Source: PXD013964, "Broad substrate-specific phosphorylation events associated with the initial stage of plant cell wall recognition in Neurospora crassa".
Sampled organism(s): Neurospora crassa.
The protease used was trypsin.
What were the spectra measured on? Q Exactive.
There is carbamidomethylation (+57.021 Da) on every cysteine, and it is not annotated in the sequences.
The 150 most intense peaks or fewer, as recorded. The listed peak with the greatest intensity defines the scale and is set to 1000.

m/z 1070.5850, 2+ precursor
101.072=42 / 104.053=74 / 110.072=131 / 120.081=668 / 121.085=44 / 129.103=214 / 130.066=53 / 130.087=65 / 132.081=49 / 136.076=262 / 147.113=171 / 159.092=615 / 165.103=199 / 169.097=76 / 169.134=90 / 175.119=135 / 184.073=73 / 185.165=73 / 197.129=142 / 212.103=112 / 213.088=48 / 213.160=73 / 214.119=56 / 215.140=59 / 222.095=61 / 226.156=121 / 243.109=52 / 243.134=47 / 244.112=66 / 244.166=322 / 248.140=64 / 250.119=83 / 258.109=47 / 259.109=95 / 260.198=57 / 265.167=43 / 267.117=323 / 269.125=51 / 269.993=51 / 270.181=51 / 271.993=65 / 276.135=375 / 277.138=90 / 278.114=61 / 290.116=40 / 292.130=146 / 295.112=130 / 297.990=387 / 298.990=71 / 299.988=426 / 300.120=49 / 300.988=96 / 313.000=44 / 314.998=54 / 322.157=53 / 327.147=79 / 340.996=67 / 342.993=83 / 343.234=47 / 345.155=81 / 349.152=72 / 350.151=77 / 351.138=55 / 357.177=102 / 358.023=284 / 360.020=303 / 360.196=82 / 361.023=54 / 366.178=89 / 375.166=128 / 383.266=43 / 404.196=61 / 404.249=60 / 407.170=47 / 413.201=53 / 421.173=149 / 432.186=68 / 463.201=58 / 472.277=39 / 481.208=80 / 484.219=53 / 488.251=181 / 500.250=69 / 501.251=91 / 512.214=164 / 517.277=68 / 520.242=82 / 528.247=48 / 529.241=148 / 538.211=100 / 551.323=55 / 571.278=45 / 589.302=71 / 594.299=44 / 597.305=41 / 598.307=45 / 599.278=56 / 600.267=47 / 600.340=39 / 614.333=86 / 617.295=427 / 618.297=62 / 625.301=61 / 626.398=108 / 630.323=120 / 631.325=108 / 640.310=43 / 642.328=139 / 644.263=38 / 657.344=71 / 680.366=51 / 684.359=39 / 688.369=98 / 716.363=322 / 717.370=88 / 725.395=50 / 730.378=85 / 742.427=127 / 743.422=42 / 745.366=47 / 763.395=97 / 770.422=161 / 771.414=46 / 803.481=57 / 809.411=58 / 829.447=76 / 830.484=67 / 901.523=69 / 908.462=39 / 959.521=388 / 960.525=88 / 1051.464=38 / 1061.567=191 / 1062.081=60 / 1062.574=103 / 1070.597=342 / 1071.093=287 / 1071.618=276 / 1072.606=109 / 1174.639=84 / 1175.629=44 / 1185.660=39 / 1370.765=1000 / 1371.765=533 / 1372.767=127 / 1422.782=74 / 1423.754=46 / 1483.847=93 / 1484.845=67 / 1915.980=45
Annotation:
175.119: y1+
626.398: y6+
830.484: y8+
901.523: y9+
1061.567: y10+
1174.639: y11+
1370.765: y13+
1483.847: y14+
742.427: y14++
226.156: b2+
657.344: b6+
770.422: b7+
684.359: b13++
265.167: b3-H2O+
640.310: b6-NH3+
1070.597: prec++
269.125: internal GPN
276.135: internal AGF
366.178: internal PGPN
375.166: internal PNY
432.186: internal GPNY
488.251: internal PNYI
529.241: internal PGPNY
642.328: internal PGPNYI
120.081: immonium F
136.076: immonium Y
121.085: immonium F 13C
277.138: internal AGF 13C
1062.574: y10+ 13C
1071.093: prec++ 13C
1371.765: y13+ 13C
1372.767: y13+ 13C2
1484.845: y14+ 13C
Leading candidate: KPGPNYIPVLCAGFPAIVAR 0.90
PTMs: only the fixed ones
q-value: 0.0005
Precursor neutral mass: 2139.155 Da
Residues the ladder does not order: K1-P2, G3-Y6, P8-V9, P15-A19